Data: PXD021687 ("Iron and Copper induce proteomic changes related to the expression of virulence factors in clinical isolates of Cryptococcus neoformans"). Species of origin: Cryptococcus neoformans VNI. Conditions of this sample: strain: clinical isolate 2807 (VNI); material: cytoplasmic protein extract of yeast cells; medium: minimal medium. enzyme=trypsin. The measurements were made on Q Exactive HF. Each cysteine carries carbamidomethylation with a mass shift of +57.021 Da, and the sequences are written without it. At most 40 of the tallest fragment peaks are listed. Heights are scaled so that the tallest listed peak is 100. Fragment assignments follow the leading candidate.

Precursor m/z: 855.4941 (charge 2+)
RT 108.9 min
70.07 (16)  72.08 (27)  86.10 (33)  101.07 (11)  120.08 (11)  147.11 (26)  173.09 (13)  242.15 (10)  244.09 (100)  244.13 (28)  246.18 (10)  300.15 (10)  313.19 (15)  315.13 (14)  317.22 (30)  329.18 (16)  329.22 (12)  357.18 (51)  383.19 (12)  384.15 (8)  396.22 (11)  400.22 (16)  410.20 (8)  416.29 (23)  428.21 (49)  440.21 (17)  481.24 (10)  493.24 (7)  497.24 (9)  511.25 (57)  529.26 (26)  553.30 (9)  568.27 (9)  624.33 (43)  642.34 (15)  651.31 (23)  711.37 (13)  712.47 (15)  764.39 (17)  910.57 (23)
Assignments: y1 at 147.11, y2 at 246.18, y3 at 317.22, y4 at 416.29, y9 at 910.57, b3 at 244.09, b4 at 357.18, b5 at 428.21, b6 at 529.26, b7 at 642.34, b5-H2O at 410.20, b6-H2O at 511.25, b7-H2O at 624.33, b8-H2O at 711.37, a4 at 329.18, a5 at 400.22, AT internal at 173.09, QL internal at 242.15, GALA internal at 313.19, PQLG internal at 396.22, P immonium at 70.07, V immonium at 72.08, L/I immonium at 86.10, Q immonium at 101.07
Sequence: DGALATLSAPQLGVVAVK
Probability correct: 0.99
Modifications: none; Calculated mass: 1708.9723 Da; Precursor mass error: +0.8 ppm; Explained intensity: 75%; Backbone bonds with an ion: 10 of 17; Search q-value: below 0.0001; From protein: acetyl-CoA C-acetyltransferase (CNAG_02918, J9VME3); Position in protein: 36-53; Species: Cryptococcus neoformans; Precursor neutral mass: 1708.974 Da; Order not fixed by the main ion series: D1-A3, S8-A9, P10-V14